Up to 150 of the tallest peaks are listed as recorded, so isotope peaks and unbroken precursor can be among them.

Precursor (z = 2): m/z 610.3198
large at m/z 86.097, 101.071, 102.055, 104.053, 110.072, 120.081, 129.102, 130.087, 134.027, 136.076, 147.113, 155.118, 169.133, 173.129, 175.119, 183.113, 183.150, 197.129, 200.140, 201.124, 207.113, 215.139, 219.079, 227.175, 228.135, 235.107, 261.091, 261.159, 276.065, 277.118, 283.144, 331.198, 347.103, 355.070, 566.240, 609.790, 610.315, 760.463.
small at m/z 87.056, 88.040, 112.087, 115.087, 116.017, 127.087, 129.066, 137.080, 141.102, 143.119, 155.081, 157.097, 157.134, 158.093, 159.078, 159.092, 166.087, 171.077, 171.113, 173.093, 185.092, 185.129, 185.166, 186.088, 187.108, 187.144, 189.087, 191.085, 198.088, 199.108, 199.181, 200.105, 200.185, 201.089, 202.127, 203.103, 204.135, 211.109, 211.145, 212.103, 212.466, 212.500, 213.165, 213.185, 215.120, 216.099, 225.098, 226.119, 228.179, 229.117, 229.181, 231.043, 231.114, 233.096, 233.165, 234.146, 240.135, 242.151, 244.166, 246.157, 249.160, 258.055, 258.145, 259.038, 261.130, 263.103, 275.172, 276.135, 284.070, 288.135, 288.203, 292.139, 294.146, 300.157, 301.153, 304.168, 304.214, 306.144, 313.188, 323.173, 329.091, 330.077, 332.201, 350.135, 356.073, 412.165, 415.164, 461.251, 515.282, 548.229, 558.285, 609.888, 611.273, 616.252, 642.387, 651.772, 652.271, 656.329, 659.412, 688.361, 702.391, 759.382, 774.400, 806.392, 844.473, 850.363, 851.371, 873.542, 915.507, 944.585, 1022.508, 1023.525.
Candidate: C[+58.0055]NALTTAQIVK
Chance of being right: 0.80
Measured neutral mass: 1218.625 Da
Peak annotations:
86.097	imm. L/I
129.102	y1-18
147.113	y1
276.065	b2
347.103	b3
760.463	y7
101.071	imm. Q
134.027	a1
130.087	y1-17
873.542	y8
659.412	y6
87.056	imm. N
259.038	b2-17
329.091	b3-18
313.188	internal-AQI
258.055	b2-18
944.585	y9
330.077	b3-17
301.153	internal-TAQ
642.387	y6-17

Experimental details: Species listed for the study: Callithrix jacchus and Mus musculus. Recorded for this sample: health: normal; time: adult; extract: postsynaptic density fraction. Digestion protease: trypsin. Tandem mass spectra were obtained on Q Exactive HF-X by means of HCD fragmentation.